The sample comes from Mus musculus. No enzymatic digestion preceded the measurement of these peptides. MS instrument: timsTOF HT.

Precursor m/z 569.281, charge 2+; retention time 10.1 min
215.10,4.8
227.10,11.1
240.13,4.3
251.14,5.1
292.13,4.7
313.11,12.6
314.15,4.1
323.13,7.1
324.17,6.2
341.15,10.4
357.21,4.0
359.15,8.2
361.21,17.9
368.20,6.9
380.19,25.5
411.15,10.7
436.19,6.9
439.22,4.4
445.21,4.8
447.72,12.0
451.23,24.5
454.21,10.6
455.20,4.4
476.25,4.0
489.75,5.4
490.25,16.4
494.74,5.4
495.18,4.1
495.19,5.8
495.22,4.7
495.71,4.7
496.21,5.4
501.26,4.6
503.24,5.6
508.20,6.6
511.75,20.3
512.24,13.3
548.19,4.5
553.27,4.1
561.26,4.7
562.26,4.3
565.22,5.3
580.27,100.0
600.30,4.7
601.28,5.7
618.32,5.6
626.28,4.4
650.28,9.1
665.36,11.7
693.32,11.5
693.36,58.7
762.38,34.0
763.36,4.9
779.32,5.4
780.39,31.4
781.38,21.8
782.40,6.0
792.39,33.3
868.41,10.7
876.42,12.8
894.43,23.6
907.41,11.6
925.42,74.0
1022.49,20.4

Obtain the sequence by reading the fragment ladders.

For the precursor at m/z 569.281 in charge state 2+, the neutral mass is 1136.547 Da.

With a proton (1.007) as the starting point, the b ladder from the N-terminus reads:
b ion 380.19: +379.18 = residues not identified by this step
b ion 451.23: +71.04 = A
b ion 580.27: +129.04 = E
b ion 693.36: +113.09 = L/I
b ion 780.39: +87.03 = S
b ion 894.43: +114.04 = N
b ion 1022.49: +128.06 = Q
Difference between MH+ less water and the last b ion: 97.05 = P

Result: {379.18}AELSNQP, incomplete where a mass is shown. L stands for leucine or isoleucine, which have the same mass.

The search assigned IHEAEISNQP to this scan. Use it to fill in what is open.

The gap of 379.18 is IHE, calculated 379.186.
The whole peptide comes to 1136.546 Da, against 1136.547 measured.

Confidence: very strong, 99%
Assigned peaks: y(2)-17 227.10; y(3)-17 341.15; b(3) 380.19; b(8)^2 447.72; b(4) 451.23; b(9)-17^2 503.24; b(9)^2 511.75; b(5)-18 562.26; b(5) 580.27; a(6) 665.36; b(6) 693.36; b(7)-18 762.38; b(7) 780.39; b(8)-18 876.42; b(8) 894.43; b(9) 1022.49
Probable second peptide in the scan: DVGSYQEKVD, 2+, precursor 570.27. Ions: b(4) 359.15; y(3) 361.21; y(4) 490.25; b(6) 650.28; b(7) 779.32; y(6) 781.38; y(7) 868.41; b(8) 907.41; y(8) 925.42